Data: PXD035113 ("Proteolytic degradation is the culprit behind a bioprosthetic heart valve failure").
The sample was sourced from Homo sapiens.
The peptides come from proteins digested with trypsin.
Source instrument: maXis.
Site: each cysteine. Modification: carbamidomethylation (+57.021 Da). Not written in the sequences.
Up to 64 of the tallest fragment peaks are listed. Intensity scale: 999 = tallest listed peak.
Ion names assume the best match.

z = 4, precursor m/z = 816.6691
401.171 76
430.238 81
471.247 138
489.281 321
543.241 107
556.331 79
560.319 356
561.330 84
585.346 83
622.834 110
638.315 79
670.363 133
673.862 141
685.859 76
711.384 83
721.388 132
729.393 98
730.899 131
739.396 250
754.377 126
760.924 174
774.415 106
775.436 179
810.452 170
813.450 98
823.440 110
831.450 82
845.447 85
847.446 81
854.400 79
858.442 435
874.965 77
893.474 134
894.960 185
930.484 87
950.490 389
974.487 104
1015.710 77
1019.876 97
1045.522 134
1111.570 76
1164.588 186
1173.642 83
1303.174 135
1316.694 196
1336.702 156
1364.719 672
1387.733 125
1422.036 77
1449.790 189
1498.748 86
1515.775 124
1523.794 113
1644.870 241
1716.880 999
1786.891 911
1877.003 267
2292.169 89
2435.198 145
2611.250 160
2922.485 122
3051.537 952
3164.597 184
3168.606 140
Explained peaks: b4+ (471.25); y4+ (489.28); y5+ (560.32); y12++ (622.83); b12-H2O++ (673.86); b6+ (721.39); b13-NH3++ (730.90); b13++ (739.40); y7+ (774.42); y8+ (845.45); y17++ (858.44); b16++ (874.97); b17-H2O++ (930.48); y19++ (950.49); y9+ (974.49); y10+ (1045.52); b10+ (1164.59); y11+ (1173.64); b25++ (1303.17); b12+ (1364.72); y15-NH3+ (1498.75); y15+ (1515.78); y18+ (1786.89); y28+ (2922.49); y29+ (3051.54); y30+ (3164.60)
Proposed peptide: VLEELHKAEDSLLAAEEAAAKAEADVASLNR
Conf.: 90%
Also possible: nothing close
Molecular formula: C139H231N39O51
Explained intensity: 54%
Bonds covered: 19 of 30
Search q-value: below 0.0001
From protein: Isoform 6 of Tropomyosin alpha-1 chain (TPM1, P09493-6)
Observed mass: 3262.647 Da
Residues the ladder does not order: L5-H6, K7-D10, S11-L12, A15-E16, E17-A19, S28-R31